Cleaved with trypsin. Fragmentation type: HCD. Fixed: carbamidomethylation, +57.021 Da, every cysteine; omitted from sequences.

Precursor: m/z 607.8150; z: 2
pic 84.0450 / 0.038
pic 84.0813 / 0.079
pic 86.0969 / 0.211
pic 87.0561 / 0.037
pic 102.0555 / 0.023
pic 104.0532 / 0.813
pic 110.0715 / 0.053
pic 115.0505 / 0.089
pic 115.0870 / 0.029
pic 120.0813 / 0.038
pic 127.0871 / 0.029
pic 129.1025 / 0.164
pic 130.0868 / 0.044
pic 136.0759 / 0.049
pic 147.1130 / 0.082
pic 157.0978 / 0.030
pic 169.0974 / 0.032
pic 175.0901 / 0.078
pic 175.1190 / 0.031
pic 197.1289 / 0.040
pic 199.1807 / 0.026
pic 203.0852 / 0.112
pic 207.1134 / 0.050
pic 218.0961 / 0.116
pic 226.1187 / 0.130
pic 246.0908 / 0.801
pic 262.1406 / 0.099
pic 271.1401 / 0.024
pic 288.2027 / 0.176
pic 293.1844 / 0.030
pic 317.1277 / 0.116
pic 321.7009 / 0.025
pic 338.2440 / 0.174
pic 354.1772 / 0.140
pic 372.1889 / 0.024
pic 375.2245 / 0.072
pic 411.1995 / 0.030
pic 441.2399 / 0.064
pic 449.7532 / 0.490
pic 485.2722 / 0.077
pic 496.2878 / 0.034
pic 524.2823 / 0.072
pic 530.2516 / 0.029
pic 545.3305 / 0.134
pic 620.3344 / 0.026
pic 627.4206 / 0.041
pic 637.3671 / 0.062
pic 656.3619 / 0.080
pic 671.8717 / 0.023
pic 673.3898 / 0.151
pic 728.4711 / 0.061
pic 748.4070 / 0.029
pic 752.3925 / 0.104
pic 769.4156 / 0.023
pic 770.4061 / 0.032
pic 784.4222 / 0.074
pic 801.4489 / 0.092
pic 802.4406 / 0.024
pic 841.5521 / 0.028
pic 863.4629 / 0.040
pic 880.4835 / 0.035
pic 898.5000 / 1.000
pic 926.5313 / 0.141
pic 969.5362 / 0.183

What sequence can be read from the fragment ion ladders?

The precursor appears at m/z 607.8150 with charge 2+; its neutral mass is 1213.615 Da.

y ions: C-terminus first, starting mass water plus a proton (19.018):
y1 147.1130: +128.0952 = K
y2 262.1406: +115.0276 = D
y3 375.2245: +113.0839 = L/I
y5 545.3305: +170.1060 = maybe A + V, or G + L/I; order not shown
y6 673.3898: +128.0593 = Q
y7 801.4489: +128.0591 = Q
y8 898.5000: +97.0511 = P
y9 969.5362: +71.0362 = A
Last y -> MH+ (whole peptide): 245.09 = maybe M + N; order not shown

The b series goes from the N-terminus, and its starting value is a proton (1.007):
b? 115.0505: +114.0432 = possibly N, or G + G
b? 246.0908: +131.0403 = M
b? 317.1277: +71.0369 = A

The steps fix [114.0432]MAPQQ[170.1060]LDK, where a mass stands for residues that they leave open. Leu and Ile weigh the same, so both are written L.

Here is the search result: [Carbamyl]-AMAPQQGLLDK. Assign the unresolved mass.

114.0432: [Carbamyl]-A, 114.043 by calculation
170.1060: GL, 170.106 by calculation
The whole peptide comes to 1213.613 Da, against 1213.615 measured.

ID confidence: 0.99
Fragment ions:
84.0450	immonium Q-NH3
84.0813	immonium K-NH3
86.0969	immonium L/I
87.0561	a1
104.0532	immonium M
115.0505	b1
129.1025	y1-H2O
130.0868	y1-NH3
147.1130	y1
169.0974	int. AP
175.0901	int. MA-CO
203.0852	int. MA
218.0961	a2
226.1187	int. PQ
246.0908	b2
262.1406	y2
317.1277	b3
354.1772	int. PQQ
375.2245	y3
411.1995	int. PQQG
441.2399	y8-NH3 2+
449.7532	y8 2+
485.2722	y9 2+
524.2823	int. PQQGL
545.3305	y5
637.3671	int. PQQGLL
656.3619	y6-NH3
673.3898	y6
784.4222	y7-NH3
801.4489	y7
880.4835	y8-H2O
898.5000	y8
969.5362	y9